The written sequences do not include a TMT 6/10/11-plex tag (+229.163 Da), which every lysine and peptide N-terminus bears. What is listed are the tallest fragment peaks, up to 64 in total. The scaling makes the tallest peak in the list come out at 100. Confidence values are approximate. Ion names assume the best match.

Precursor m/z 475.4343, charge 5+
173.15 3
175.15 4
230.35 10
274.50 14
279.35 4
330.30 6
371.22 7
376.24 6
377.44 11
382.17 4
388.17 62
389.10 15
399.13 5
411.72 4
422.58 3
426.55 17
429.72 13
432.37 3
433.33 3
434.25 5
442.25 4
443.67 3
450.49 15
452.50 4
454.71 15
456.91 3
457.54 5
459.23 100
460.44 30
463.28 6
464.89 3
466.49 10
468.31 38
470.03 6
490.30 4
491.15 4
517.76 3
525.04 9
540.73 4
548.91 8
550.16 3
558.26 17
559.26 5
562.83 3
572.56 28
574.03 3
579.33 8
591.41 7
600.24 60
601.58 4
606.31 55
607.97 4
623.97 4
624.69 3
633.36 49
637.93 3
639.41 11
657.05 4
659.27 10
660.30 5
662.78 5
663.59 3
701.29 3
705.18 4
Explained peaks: y1+ = 175.15 | y3+ = 388.17 | y4+ = 459.23 | y4++ = 230.35 | y5+ = 558.26 | y6+ = 659.27 | y16+++ = 579.33 | b2+ = 491.15 | b11+++ = 525.04 | b14+++ = 606.31 | b13+++ or b8++ = 572.56 | y3+ isotope = 389.10 | y5+ isotope = 559.26 | y6+ isotope = 660.30
Peptide: M(ox)NFSHGSHEYHAATVANVR (firm)
Chemical formula: C99[13C]4H154N31[15N]O31S; Calculated monoisotopic mass: 2372.1283 Da; Share of listed intensity explained: 43%; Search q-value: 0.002; Protein: Pyruvate kinase (Pyk, O62619); Observed mass: 2372.135 Da; Residues whose order the peaks leave open: M1-N2, S4-H11, N17-V18

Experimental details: The biological material was derived from Drosophila melanogaster. The sample: material: mature oocytes and activated unfertilized eggs (mixed in TMT set); extract: global proteome (high-pH reversed-phase fractions combined); mixed conditions: control and calcineurin-perturbed germline, oocyte and activated egg. Cleavage enzyme: trypsin. The experiment used Orbitrap Fusion as its mass spectrometer. Fragment m/z values are accurate only to about 0.5.